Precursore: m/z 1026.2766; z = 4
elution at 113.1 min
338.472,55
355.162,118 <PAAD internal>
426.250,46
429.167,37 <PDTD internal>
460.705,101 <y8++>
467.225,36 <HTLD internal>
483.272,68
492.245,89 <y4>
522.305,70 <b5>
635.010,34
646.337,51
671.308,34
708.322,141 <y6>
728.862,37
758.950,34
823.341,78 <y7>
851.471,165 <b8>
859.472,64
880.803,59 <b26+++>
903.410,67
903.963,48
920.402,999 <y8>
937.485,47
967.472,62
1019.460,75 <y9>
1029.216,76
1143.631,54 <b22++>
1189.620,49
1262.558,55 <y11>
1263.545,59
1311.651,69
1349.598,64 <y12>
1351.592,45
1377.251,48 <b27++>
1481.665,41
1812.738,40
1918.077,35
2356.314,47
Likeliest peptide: TVAIHTLDPEKLGQGGVQKVDVPAADLSDQVPDTDSETR [90%]
Modifications: none | Elemental formula: C174H285N49O65 | Calculated monoisotopic mass: 4101.0502 Da | Error: +6.6 ppm | Share of listed intensity explained: 66% | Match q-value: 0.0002 | Protein match: Complement C3 (C3, P01027) | Protein positions: 941-979 | Organism: Mus musculus | Measured neutral mass: 4101.077 Da | Order not shown by the fragments: T1-H5, T6-D8, P9-V22, P23-D26, D29-Q30, T34-D35, S36-R39

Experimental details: The origin of the sample is Mus musculus. Proteolysis was carried out with trypsin. The mass spectrometer used for acquisition was Q Exactive.